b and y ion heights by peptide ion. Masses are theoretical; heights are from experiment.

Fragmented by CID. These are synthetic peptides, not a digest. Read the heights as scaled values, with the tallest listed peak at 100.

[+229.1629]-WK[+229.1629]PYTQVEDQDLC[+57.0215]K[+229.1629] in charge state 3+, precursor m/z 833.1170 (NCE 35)
376.276 | 15% (y1)
387.257 | 10% (b2 2+)
416.250 | 4% (b1)
446.742 | 1% (y5 2+)
517.315 | 7% (b4 2+)
536.306 | 28% (y2)
567.839 | 10% (b5 2+)
568.776 | 4% (y7 2+)
618.311 | 10% (y8 2+)
631.869 | 40% (b6 2+)
649.390 | 41% (y3)
681.403 | 37% (b7 2+)
682.340 | 3% (y9 2+)
732.864 | 2% (y10 2+)
745.924 | 47% (b8 2+)
764.417 | 20% (y4)
773.507 | 12% (b2)
803.438 | 100% (b9 2+)
814.395 | 3% (y11 2+)
862.922 | 2% (y12 2+)
867.467 | 20% (b10 2+)
892.476 | 27% (y5)
924.980 | 83% (b11 2+)
981.522 | 24% (b12 2+)
1007.503 | 19% (y6)
1033.624 | 5% (b4)
1041.551 | 4% (y13 2+)
1061.538 | 12% (b13 2+)
1134.671 | 12% (b5)
1136.546 | 19% (y7)
1235.614 | 10% (y8)
1262.730 | 3% (b6)
1361.798 | 3% (b7)
1363.672 | 1% (y9)
1464.720 | 2% (y10)
1490.841 | 2% (b8)
1605.868 | 2% (b9)
1724.836 | 4% (y12)

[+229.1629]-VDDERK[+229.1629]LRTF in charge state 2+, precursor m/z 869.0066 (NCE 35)
329.239 | 4% (b1)
444.266 | 44% (b2)
525.343 | 11% (y6 2+)
536.319 | 4% (y4)
559.292 | 100% (b3)
589.864 | 78% (y7 2+)
647.377 | 76% (y8 2+)
657.893 | 4% (b7 2+)
688.335 | 27% (b4)
704.891 | 7% (y9 2+)
735.943 | 33% (b8 2+)
786.467 | 40% (b9 2+)
844.436 | 4% (b5)
893.577 | 16% (y5)
1049.678 | 29% (y6)
1178.721 | 69% (y7)
1293.748 | 27% (y8)
1314.778 | 2% (b7)

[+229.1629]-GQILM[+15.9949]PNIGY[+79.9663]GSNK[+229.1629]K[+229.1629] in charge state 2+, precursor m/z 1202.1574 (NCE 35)
376.276 | 5% (y1)
415.250 | 4% (b2)
528.334 | 8% (b3)
641.418 | 13% (b4)
733.534 | 2% (y2)
759.908 | 2% (y9 2+)
788.454 | 14% (b5)
808.434 | 1% (y10 2+)
847.577 | 3% (y3)
938.494 | 2% (y12 2+)
991.630 | 4% (y5)
999.549 | 3% (b7)
1014.523 | 2% (b14 2+)
1059.065 | 6% (y14 2+)
1112.634 | 13% (b8)
1169.655 | 100% (b9)
1234.660 | 1% (y6)
1291.681 | 6% (y7)
1404.765 | 2% (y8)
1412.685 | 1% (b10)
1518.808 | 5% (y9)
1615.861 | 19% (y10)
1670.781 | 1% (b13)
1762.896 | 1% (y11)
1875.980 | 2% (y12)

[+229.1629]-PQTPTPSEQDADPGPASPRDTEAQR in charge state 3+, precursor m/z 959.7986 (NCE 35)
374.215 | 1% (y3)
604.305 | 3% (y5)
691.344 | 100% (y13 2+)
784.377 | 3% (y15 2+)
905.919 | 2% (y17 2+)
1137.545 | 3% (b20 2+)
1252.591 | 1% (b22 2+)
1310.643 | 3% (b10)
1352.138 | 1% (b24 2+)
1381.682 | 2% (y13)
1496.709 | 32% (y14)

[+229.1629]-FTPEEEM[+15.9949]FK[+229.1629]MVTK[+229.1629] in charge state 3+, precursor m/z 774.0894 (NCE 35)
376.276 | 67% (y1)
377.239 | 33% (b1)
477.323 | 33% (y2)
478.286 | 67% (b2)
576.392 | 33% (y3)
707.432 | 33% (y4)
921.991 | 100% (y11 2+)
972.515 | 67% (y12 2+)

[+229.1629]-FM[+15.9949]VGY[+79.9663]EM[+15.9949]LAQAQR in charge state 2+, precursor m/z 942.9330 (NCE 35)
303.178 | 18% (y2)
374.215 | 44% (y3)
377.239 | 76% (b1)
417.219 | 3% (y7 2+)
481.740 | 2% (y8 2+)
502.273 | 68% (y4)
524.274 | 60% (b2)
573.310 | 91% (y5)
603.255 | 5% (y9 2+)
623.342 | 58% (b3)
680.364 | 27% (b4)
681.300 | 8% (y11 2+)
686.394 | 41% (y6)
754.817 | 5% (y12 2+)
833.430 | 58% (y7)
923.394 | 36% (b5)
962.472 | 21% (y8)
1052.436 | 58% (b6)
1199.472 | 54% (b7)
1205.502 | 20% (y9)
1262.524 | 100% (y10)
1312.556 | 35% (b8)
1361.592 | 66% (y11)
1383.593 | 59% (b9)
1508.627 | 38% (y12)
1511.651 | 38% (b10)
1582.688 | 21% (b11)
1710.747 | 29% (b12)

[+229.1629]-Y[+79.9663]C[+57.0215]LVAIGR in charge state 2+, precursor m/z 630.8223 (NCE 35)
232.140 | 21% (y2)
258.169 | 1% (y5 2+)
314.711 | 3% (y6 2+)
345.224 | 38% (y3)
416.262 | 86% (y4)
473.200 | 17% (b1)
515.330 | 19% (y5)
633.231 | 3% (b2)
746.315 | 38% (b3)
788.445 | 16% (y7)
845.383 | 100% (b4)
916.420 | 89% (b5)
1029.504 | 54% (b6)
1086.526 | 28% (b7)

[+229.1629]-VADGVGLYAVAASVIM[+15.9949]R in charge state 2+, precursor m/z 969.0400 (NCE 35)
329.239 | 11% (b1)
400.276 | 9% (b2)
435.238 | 1% (y3)
515.303 | 100% (b3)
534.307 | 2% (y4)
572.324 | 13% (b4)
621.339 | 6% (y5)
671.393 | 26% (b5)
692.376 | 5% (y6)
728.414 | 12% (b6)
763.413 | 11% (y7)
769.406 | 2% (y15 2+)
804.924 | 1% (y16 2+)
841.498 | 19% (b7)
862.482 | 6% (y8)
933.519 | 12% (y9)
1004.561 | 14% (b8)
1075.599 | 15% (b9)
1096.582 | 13% (y10)
1174.667 | 19% (b10)
1209.666 | 3% (y11)
1245.704 | 9% (b11)
1266.688 | 20% (y12)
1316.741 | 10% (b12)
1365.756 | 3% (y13)
1403.773 | 3% (b13)
1422.777 | 70% (y14)
1502.842 | 1% (b14)
1537.804 | 7% (y15)
1608.841 | 12% (y16)
1615.926 | 3% (b15)
1762.961 | 4% (b16)